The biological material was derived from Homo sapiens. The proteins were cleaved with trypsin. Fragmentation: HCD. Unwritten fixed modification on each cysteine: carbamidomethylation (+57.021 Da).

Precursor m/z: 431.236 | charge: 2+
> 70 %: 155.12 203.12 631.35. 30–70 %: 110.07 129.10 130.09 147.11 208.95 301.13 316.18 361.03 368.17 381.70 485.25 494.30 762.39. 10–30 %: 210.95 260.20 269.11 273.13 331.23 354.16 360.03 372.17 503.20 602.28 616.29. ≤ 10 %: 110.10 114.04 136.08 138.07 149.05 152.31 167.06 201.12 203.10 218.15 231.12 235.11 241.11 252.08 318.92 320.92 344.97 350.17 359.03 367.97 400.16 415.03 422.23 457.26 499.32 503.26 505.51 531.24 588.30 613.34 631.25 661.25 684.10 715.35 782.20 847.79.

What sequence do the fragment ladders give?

Given a precursor m/z of 431.236 and a charge of 2+, the neutral mass equals 860.457 Da.

Reading the y ions from the C-terminus, with water plus a proton (19.018) as the start:
y1 147.11: +128.09 = K
y2 260.20: +113.09 = L/I
y3 331.23: +71.03 = A
y4 494.30: +163.07 = Y
y5 631.35: +137.05 = H
y6 762.39: +131.04 = M
MH+ minus the last y ion: 99.07 = V

b series | from N-terminus | start H+ (1.007):
b2 231.12: +230.11 = perhaps M + V (order unknown)
b3 368.17: +137.05 = H
b4 531.24: +163.07 = Y
b5 602.28: +71.04 = A
b6 715.35: +113.07 = L/I
MH+ less water exceeds the last b ion by 128.10, corresponding to K

The peptide matched here is VMHYALK; its mass is calculated as 860.458 Da. Caveat: nothing in these steps tells L from I.

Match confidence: almost certain
Marked peaks: imm(H) 110.07, y1-H2O 129.10, y1-NH3 130.09, imm(Y) 136.08, y1 147.11, a2 203.12, b2 231.12, int YA 235.11, int MH-CO 241.11, y2 260.20, int MH 269.11, int HY-CO 273.13, int HY 301.13, y5^2 316.18, y3 331.23, b3-H2O 350.17, b3 368.17, int HYA 372.17, y6^2 381.70, p-H2O^2 422.23, int HYAL 485.25, y4 494.30, int MHYA 503.20, b4 531.24, b5 602.28, y5 631.35, b6 715.35, y6 762.39